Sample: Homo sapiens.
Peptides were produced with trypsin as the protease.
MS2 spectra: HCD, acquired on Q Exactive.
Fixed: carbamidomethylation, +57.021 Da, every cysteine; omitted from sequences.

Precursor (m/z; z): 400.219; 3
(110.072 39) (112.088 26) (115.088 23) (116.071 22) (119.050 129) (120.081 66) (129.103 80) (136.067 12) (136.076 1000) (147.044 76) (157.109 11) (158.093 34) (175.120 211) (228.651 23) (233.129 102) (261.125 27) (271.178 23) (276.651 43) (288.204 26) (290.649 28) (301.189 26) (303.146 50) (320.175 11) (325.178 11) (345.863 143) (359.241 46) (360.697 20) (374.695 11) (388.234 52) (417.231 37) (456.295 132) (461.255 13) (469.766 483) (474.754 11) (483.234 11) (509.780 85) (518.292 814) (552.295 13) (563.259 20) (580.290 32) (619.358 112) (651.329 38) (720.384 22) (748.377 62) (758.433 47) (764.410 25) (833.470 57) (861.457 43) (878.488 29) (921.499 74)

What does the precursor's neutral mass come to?
1197.635 Da, which is the difference m/z − 1.00728 multiplied by 3.

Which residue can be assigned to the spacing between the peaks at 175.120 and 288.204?
That is a gap of 113.084, so it matches leucine or isoleucine (L/I) (residue mass 113.084).

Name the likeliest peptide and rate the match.
YPYRYPALR (99%)

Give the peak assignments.
immonium R-NH3 (112.088), immonium Y (136.076), y1-H2O (157.109), y1-NH3 (158.093), y1 (175.120), y4²⁺ (228.651), a2 (233.129), b2 (261.125), y2-NH3 (271.178), y2 (288.204), b4²⁺ (290.649), YR internal (320.175), y8³⁺ (345.863), y3 (359.241), y6²⁺ (388.234), y4 (456.295), y7-NH3²⁺ (461.255), y7²⁺ (469.766), YRY internal (483.234), y8-NH3²⁺ (509.780), y8²⁺ (518.292), a4 (552.295), b4-NH3 (563.259), b4 (580.290), y5 (619.358), PYRYPA internal (748.377), y6-NH3 (758.433), y7-NH3 (921.499)